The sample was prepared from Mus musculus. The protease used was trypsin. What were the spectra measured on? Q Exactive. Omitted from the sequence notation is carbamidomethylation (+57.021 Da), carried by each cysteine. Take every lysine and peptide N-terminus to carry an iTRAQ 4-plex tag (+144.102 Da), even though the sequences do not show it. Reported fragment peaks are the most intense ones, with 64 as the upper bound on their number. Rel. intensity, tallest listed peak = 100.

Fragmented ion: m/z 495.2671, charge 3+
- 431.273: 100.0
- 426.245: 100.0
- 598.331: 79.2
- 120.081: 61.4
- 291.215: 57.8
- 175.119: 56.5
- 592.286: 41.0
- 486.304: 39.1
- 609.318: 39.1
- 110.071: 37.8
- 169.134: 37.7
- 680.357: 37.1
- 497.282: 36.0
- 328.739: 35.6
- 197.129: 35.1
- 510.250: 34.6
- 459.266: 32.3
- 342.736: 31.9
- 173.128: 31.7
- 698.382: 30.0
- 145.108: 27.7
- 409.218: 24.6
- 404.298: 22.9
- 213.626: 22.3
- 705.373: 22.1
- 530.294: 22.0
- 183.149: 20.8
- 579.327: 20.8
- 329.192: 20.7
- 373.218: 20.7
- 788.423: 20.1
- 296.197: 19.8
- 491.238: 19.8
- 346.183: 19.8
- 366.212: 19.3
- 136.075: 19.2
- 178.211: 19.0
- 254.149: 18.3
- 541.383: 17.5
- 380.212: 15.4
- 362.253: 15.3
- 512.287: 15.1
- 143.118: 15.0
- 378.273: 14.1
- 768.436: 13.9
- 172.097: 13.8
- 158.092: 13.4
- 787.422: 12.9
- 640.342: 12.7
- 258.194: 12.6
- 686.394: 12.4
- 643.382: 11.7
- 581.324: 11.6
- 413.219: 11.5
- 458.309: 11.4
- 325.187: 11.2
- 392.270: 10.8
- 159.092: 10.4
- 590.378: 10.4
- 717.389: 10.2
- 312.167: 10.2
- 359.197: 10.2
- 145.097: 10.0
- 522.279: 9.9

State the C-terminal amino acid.
Arginine, R.

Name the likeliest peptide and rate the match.
MYAVAVITGQMR
P(correct): 0.99
Other possibilities: -

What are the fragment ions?
Y immonium = 136.075; whole tag = 145.108; y1-NH3 = 158.092; y1 = 175.119; y4 = 491.238; b3 = 510.250; a4 = 581.324; y5 = 592.286; b4 = 609.318; b5 = 680.357; y6 = 705.373

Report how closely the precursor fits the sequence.
-0.9 ppm, based on a calculated m/z of 495.2676.